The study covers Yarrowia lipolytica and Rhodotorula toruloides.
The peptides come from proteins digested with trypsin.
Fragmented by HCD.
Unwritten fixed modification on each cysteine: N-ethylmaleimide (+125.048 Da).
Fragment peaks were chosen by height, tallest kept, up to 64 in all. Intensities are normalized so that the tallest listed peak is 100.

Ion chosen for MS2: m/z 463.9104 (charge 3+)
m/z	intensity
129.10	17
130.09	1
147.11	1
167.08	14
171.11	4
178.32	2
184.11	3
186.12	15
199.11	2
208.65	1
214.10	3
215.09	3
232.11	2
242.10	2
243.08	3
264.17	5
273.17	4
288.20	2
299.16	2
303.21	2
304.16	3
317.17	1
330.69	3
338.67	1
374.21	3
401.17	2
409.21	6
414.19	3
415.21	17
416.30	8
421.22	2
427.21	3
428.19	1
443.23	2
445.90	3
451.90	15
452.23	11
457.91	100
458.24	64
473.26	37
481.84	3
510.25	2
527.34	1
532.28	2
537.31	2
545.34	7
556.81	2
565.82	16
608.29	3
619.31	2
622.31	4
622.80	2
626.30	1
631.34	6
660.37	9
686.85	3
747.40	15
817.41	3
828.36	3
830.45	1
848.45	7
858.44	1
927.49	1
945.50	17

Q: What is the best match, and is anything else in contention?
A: QMGKPTSDELRK
Certainty: very high

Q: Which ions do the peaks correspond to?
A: 129.10 (y(1)-H2O) | 130.09 (y(1)-NH3) | 147.11 (y(1)) | 171.11 (int PT-CO) | 186.12 (int GK) | 199.11 (int PT) | 208.65 (y(3)^2+) | 232.11 (a(2)) | 242.10 (b(2)-H2O) | 243.08 (b(2)-NH3) | 264.17 (y(4)-H2O^2+) | 273.17 (y(4)^2+) | 303.21 (y(2)) | 317.17 (int MGK) | 330.69 (y(5)^2+) | 374.21 (y(6)^2+) | 401.17 (int PTSD) | 414.19 (b(8)-H2O^2+) | 416.30 (y(3)) | 421.22 (y(11)^3+) | 427.21 (b(4)-H2O) | 457.91 (parent-H2O^3+) | 458.24 (parent-NH3^3+) | 473.26 (y(8)^2+) | 537.31 (y(9)^2+) | 545.34 (y(4)) | 556.81 (y(10)-H2O^2+) | 565.82 (y(10)^2+) | 622.31 (b(11)^2+) | 626.30 (b(6)-NH3) | 631.34 (y(11)^2+) | 660.37 (y(5)) | 747.40 (y(6)) | 828.36 (b(8)-NH3) | 830.45 (y(7)-H2O) | 848.45 (y(7)) | 927.49 (y(8)-H2O) | 945.50 (y(8))